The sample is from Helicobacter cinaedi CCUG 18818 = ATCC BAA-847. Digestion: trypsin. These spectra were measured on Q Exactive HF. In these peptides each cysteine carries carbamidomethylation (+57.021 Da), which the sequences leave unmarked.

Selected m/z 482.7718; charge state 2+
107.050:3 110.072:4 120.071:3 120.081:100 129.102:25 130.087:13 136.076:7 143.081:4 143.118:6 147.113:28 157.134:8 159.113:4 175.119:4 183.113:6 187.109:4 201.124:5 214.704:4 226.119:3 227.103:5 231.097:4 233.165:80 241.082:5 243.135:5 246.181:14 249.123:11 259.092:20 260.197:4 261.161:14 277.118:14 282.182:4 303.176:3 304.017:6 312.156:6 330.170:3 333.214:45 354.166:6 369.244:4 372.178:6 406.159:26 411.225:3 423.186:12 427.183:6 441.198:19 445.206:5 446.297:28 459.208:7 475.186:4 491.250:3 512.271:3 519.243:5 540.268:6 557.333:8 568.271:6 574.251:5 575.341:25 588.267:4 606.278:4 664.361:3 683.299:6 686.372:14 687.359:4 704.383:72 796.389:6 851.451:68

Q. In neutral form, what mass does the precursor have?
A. 963.529 Da, obtained as 2 × (m/z − 1.00728).

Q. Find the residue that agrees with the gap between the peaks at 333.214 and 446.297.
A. Taking the difference yields 113.083, in agreement with leucine or isoleucine (L/I), residue mass 113.084.

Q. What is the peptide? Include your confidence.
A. IFEEISVK
Estimated confidence: 0.99

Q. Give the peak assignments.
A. 147.113 -> y1, 246.181 -> y2, 333.214 -> y3, 446.297 -> y4, 575.341 -> y5, 704.383 -> y6, 851.451 -> y7, 261.161 -> b2, 519.243 -> b4, 129.102 -> y1-18, 130.087 -> y1-17, 557.333 -> y5-18, 686.372 -> y6-18, 687.359 -> y6-17, 233.165 -> a2, 491.250 -> a4, 159.113 -> internal SV-28, 183.113 -> internal IS-18, 187.109 -> internal SV, 201.124 -> internal IS, 231.097 -> internal EE-28, 241.082 -> internal EE-18, 243.135 -> internal EI, 249.123 -> internal FE-28, 259.092 -> internal EE, 277.118 -> internal FE, 354.166 -> internal EEI-18, 372.178 -> internal EEI, 406.159 -> internal FEE, 459.208 -> internal EEIS, 120.081 -> imm. F

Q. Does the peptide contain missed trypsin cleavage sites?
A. No missed sites.

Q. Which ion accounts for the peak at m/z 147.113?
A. At m/z 147.113: y1, corresponding to the last residue (K), charge 1+.